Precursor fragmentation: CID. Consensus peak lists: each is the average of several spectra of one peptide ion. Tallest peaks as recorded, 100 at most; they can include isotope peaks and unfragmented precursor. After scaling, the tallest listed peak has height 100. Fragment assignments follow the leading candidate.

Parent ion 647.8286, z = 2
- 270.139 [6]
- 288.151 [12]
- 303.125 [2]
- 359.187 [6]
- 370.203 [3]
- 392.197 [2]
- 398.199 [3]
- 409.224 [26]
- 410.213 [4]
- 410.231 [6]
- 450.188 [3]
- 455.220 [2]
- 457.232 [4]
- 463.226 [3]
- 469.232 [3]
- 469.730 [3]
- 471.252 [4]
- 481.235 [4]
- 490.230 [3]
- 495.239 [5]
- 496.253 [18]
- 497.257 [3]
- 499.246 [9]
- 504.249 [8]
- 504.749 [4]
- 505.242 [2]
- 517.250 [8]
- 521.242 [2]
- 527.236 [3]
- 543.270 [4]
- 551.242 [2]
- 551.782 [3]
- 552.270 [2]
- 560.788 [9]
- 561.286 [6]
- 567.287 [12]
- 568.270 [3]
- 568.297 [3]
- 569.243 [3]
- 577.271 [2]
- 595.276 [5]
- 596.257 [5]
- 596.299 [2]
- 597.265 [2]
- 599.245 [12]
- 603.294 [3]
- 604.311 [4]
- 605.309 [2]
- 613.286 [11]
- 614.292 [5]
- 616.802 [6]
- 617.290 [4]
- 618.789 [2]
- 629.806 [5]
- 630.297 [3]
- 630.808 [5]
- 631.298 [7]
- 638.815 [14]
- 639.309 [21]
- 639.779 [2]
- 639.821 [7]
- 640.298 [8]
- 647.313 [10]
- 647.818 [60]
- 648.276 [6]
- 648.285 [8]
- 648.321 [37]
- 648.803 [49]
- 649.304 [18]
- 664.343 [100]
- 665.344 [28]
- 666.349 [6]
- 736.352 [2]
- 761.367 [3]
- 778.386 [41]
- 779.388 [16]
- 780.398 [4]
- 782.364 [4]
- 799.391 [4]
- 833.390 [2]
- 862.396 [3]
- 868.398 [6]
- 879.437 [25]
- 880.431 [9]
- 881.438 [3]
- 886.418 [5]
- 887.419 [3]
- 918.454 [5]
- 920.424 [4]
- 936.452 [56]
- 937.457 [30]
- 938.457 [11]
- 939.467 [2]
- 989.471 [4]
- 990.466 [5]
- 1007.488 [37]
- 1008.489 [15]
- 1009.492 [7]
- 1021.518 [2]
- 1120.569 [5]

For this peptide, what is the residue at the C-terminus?
Arginine, R.

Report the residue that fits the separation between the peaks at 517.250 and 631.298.
Between the peaks lies a gap of 114.048, matching asparagine (N), for which the residue mass is 114.043.

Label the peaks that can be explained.
* 270.139 = b3-H2O
* 288.151 = b3
* 359.187 = b4
* 392.197 = y3-NH3
* 398.199 = b5-H2O
* 409.224 = y3
* 410.231 = y3 iso1
* 490.230 = internal PASPH
* 495.239 = y10-H2O++
* 496.253 = y4
* 497.257 = y4 iso1
* 499.246 = b6-H2O
* 504.249 = y10++
* 504.749 = y10++ iso1
* 505.242 = y10++ iso2
* 517.250 = b6
* 551.782 = y11-H2O++
* 560.788 = y11++
* 561.286 = y11++ iso1
* 567.287 = y5
* 568.297 = y5 iso1
* 603.294 = a7
* 604.311 = y12++
* 613.286 = b7-H2O
* 614.292 = b7-H2O iso1
* 631.298 = b7
* 638.815 = prec-H2O++
* 639.309 = prec-NH3++
* 639.821 = prec-NH3++ iso1
* 647.818 = prec++
* 648.321 = prec++ iso1
* 664.343 = y6
* 665.344 = y6 iso1
* 666.349 = y6 iso2
* 761.367 = y7-NH3
* 778.386 = y7
* 779.388 = y7 iso1
* 780.398 = y7 iso2
* 782.364 = b9-NH3
* 799.391 = b9
* 862.396 = y8-NH3
* 868.398 = b10-H2O
* 879.437 = y8
* 880.431 = y8 iso1
* 881.438 = y8 iso2
* 886.418 = b10
* 887.419 = b10 iso1
* 918.454 = y9-H2O
* 936.452 = y9
* 937.457 = y9 iso1
* 938.457 = y9 iso2
* 939.467 = y9 iso3
* 989.471 = y10-H2O
* 990.466 = y10-NH3
* 1007.488 = y10
* 1008.489 = y10 iso1
* 1009.492 = y10 iso2
* 1120.569 = y11

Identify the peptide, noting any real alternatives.
* SSLAGTNPASPHR (near certain)

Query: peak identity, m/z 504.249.
mz=504.249; ion=y10++; description=the last 10 residues (AGTNPASPHR), charge 2+

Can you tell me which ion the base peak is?
mz=664.343; ion=y6; description=the last 6 residues (PASPHR), charge 1+

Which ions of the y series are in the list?
y3, y4, y5, y6, y7, y8, y9, y10, y11 and y12.

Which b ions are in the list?
b3, b4, b6, b7, b9 and b10.